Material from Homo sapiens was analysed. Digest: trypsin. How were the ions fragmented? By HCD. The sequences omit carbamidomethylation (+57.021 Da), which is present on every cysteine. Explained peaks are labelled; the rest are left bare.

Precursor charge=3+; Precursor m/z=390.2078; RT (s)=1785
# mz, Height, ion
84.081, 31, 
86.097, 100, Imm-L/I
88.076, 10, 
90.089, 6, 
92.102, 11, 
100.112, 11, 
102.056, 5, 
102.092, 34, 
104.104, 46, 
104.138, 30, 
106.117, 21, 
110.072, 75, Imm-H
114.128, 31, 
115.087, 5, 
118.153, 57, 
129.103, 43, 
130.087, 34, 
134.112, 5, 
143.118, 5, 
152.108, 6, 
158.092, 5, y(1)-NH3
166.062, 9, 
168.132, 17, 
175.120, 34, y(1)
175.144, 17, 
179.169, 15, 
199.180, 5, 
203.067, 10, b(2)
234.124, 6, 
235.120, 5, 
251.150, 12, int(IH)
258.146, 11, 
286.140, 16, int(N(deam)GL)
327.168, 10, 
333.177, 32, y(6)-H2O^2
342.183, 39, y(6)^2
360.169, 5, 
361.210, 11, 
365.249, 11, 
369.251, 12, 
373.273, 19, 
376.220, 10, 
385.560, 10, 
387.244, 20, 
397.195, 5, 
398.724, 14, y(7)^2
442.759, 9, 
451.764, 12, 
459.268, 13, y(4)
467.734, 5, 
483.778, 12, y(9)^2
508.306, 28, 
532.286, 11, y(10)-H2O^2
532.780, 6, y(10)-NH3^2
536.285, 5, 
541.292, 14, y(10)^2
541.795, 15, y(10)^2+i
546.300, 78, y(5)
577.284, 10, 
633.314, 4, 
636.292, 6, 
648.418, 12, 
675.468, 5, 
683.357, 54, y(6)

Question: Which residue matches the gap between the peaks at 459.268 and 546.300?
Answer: The match is serine (S): gap 87.032, residue mass 87.032.

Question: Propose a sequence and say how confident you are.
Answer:
1. SN(deam)GLIHSANVR	0.99

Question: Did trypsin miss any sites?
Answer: Zero.

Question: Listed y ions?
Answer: y1, y4, y5, y6, y7, y9 and y10.

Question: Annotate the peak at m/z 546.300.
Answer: The peak at m/z 546.300 belongs to y(5), i.e. the last 5 residues (SANVR), charge 1+.